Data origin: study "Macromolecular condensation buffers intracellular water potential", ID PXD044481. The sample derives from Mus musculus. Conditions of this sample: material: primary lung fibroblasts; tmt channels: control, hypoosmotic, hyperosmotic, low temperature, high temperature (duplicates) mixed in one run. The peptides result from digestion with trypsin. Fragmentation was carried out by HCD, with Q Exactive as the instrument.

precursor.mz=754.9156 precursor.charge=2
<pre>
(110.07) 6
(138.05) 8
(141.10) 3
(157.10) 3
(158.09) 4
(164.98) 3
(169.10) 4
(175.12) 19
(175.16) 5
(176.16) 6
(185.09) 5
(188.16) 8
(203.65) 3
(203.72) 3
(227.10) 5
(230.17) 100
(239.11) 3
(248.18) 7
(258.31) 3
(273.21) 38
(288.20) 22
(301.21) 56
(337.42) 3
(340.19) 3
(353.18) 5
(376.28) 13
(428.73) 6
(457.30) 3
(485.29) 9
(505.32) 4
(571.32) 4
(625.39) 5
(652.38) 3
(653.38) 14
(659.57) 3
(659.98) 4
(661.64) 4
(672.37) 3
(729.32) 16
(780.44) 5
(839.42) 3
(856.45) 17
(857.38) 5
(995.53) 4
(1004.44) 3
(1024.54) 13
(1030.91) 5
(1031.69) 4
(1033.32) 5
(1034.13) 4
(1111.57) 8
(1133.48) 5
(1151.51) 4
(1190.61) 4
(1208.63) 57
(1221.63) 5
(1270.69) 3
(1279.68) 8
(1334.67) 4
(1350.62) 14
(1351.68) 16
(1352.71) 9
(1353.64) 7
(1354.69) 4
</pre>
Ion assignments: 141.10 -> PA-CO internal; 157.10 -> PS-CO internal; 158.09 -> y1-NH3; 169.10 -> PA internal; 175.12 -> y1; 185.09 -> PS internal; 227.10 -> PE internal; 230.17 -> cleaved tag; 273.21 -> a1; 288.20 -> y2; 301.21 -> b1; 340.19 -> PEL internal; 353.18 -> PSPA internal; 428.73 -> y8^2; 457.30 -> a3; 485.29 -> b3; 571.32 -> y5; 625.39 -> a5; 653.38 -> b5; 672.37 -> y6; 839.42 -> y8-NH3; 856.45 -> y8; 995.53 -> b9; 1024.54 -> y10; 1111.57 -> y11; 1190.61 -> y12-H2O; 1208.63 -> y12; 1221.63 -> b11
Ranked matches:
  (+229.16)-APSPAPSTGPELR (prob. 0.99)
PTMs: a TMT 6/10/11-plex tag on the N-terminus
Error: -2.1 ppm
Bond coverage: 9 of 12
Neutral mass: 1507.817 Da